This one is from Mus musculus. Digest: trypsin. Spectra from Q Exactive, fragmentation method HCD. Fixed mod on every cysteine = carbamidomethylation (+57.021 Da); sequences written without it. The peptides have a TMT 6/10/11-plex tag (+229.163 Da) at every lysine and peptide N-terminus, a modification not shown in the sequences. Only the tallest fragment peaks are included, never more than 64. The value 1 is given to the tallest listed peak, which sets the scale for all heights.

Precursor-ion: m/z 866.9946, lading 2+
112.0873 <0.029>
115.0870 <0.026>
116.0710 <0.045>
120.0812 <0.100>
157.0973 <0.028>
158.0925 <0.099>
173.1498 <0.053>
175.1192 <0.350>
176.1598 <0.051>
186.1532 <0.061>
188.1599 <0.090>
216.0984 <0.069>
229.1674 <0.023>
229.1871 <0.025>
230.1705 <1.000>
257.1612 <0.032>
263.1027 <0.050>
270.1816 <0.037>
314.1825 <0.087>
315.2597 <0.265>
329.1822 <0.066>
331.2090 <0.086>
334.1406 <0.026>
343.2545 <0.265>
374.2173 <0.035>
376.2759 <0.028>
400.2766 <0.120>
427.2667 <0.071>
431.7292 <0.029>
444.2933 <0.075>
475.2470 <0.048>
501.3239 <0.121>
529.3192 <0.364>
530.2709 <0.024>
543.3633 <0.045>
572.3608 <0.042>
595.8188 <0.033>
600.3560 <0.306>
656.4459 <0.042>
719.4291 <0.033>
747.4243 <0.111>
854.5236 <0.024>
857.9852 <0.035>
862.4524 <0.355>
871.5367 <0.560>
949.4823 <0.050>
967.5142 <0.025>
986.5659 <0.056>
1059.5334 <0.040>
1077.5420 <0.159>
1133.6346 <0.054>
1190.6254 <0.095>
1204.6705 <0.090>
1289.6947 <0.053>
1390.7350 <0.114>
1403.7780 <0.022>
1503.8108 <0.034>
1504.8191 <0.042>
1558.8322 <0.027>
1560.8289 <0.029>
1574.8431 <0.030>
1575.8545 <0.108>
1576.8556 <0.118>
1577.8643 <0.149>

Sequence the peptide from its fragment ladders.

For the precursor at m/z 866.9946 in charge state 2+, the neutral mass is 1731.975 Da.

Starting from water plus a proton (19.018), the y series reads from the C-terminus:
y1 175.1192: +156.1014 = R
y 331.2090: +156.0898 = possibly R, or G + V (order not shown)
y 444.2933: +113.0843 = L/I
y 543.3633: +99.0700 = V
y 656.4459: +113.0826 = L/I
y 871.5367: +215.0908 = possibly N + T, or Q + S (order not shown)
y 986.5659: +115.0292 = D
y 1133.6346: +147.0687 = F
y 1204.6705: +71.0359 = A
y 1390.7350: +186.0645 = possibly W, or A + D, or E + G (order not shown)
From: last y ion; to: whole peptide (MH+); difference: 342.25 = L/I with the terminal +229.16

b series, read from the N-terminus, beginning at a proton (1.007):
b1 343.2545: +342.2472 = L/I with the terminal +229.16
b2 400.2766: +57.0221 = G
b3 529.3192: +129.0426 = E
b4 600.3560: +71.0368 = A
b5 747.4243: +147.0683 = F
b6 862.4524: +115.0281 = D
b7 949.4823: +87.0299 = S
b8 1077.5420: +128.0597 = Q
b9 1190.6254: +113.0834 = L/I
b10 1289.6947: +99.0693 = V

Sequence with mass gaps: LGEAFDSQLVL<156.0898>R. L stands for leucine or isoleucine, which have the same mass.

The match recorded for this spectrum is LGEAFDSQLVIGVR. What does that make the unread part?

156.0898: GV, 156.090 by calculation
Peptide mass: 1731.972 Da (calculated).

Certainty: 0.99
Matched peaks: 112.0873 immonium R-NH3, 120.0812 immonium F, 157.0973 GV internal, 158.0925 y1-NH3, 175.1192 y1, 216.0984 SQ internal, 230.1705 tag ion, 257.1612 y2-NH3, 263.1027 FD internal, 270.1816 VIG internal, 314.1825 y3-NH3, 315.2597 a1, 329.1822 SQL internal, 331.2090 y3, 334.1406 AFD internal, 343.2545 b1, 400.2766 b2, 427.2667 y4-NH3, 444.2933 y4, 501.3239 a3, 529.3192 b3, 543.3633 y5, 572.3608 a4, 600.3560 b4, 656.4459 y6, 719.4291 a5, 747.4243 b5, 857.9852 precursor-H2O++, 862.4524 b6, 871.5367 y8, 949.4823 b7, 986.5659 y9, 1059.5334 b8-H2O, 1077.5420 b8, 1133.6346 y10, 1190.6254 b9, 1204.6705 y11, 1289.6947 b10, 1390.7350 y13